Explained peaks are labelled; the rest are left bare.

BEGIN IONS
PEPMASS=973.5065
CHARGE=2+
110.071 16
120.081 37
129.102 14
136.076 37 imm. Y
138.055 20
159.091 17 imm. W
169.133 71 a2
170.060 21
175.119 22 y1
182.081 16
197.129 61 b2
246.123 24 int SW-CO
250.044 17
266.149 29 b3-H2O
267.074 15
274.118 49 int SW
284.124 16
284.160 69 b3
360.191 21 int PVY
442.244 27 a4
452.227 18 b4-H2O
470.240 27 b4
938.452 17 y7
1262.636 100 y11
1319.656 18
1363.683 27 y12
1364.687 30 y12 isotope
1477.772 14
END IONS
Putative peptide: PVSWITPGGLPVYIMC(+57.02)R (confidence 0.90)
Calculated monoisotopic mass: 1944.9954 Da
Bonds covered: 7 of 16
Protein match: Alpha-1B-glycoprotein (A1bg, Q9EPH1)
Observed mass: 1944.998 Da
Stretches of unproven order: P1-V2, P7-L10, P11-C16

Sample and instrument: The sample was sourced from Rattus norvegicus. Sample conditions: method: nanoLC-MS/MS, data-dependent acquisition, label-free. The digestion used trypsin.